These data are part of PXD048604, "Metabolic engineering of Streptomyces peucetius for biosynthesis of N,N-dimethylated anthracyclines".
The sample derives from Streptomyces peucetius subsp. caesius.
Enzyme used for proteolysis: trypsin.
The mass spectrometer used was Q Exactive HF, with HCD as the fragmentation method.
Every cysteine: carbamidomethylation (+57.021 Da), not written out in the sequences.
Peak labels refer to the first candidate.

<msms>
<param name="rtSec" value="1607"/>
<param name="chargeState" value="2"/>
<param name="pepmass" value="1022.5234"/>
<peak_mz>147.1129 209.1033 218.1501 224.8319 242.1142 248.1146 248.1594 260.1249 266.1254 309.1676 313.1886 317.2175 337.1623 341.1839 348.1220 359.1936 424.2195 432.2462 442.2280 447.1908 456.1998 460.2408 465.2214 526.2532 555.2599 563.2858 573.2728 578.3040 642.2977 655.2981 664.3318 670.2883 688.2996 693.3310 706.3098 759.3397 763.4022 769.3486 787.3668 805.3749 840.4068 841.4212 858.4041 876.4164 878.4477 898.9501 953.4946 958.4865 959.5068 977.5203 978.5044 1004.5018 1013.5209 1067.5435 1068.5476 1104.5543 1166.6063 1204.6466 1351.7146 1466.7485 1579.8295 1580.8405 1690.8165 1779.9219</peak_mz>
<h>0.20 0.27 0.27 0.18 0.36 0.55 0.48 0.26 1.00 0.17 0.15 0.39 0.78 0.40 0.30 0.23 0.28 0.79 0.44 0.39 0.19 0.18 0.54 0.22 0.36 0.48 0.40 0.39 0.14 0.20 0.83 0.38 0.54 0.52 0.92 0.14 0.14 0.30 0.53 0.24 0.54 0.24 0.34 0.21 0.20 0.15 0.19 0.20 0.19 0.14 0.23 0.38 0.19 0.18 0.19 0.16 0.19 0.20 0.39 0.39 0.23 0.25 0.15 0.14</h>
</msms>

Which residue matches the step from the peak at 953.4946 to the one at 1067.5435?
The two peaks differ by 114.0489; this matches asparagine (N), residue mass 114.0429.

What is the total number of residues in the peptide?
Number of residues: 19.

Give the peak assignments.
266.1254 -> b3, 337.1623 -> b4, 248.1146 -> b3-H2O, 465.2214 -> b5, 840.4068 -> y7, 693.3310 -> b7, 248.1594 -> y2, 1351.7146 -> y12, 1466.7485 -> y13, 578.3040 -> b6, 209.1033 -> internal AH, 1580.8405 -> y14+i, 1579.8295 -> y14, 526.2532 -> y4, 958.4865 -> y17^2, 147.1129 -> y1, 655.2981 -> y5, 1204.6466 -> b12, 878.4477 -> b9, 959.5068 -> b10-H2O, 1166.6063 -> y10, 953.4946 -> y8, 1068.5476 -> y9+i, 1013.5209 -> prec-H2O^2, 1067.5435 -> y9, 309.1676 -> a4, 313.1886 -> internal AQL, 898.9501 -> b17^2, 977.5203 -> b10

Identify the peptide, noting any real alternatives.
GAHAQLDGKVNIGKEYDTK
Estimated probability: 90%

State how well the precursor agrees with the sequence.
By calculation the m/z is 1022.5265, which means an error of -3.1 ppm.

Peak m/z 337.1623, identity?
The peak at m/z 337.1623 is the ion b4, which here means the first 4 residues (GAHA), charge 1+.

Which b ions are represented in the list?
b3, b4, b5, b6, b7, b9, b10, b12 and b17.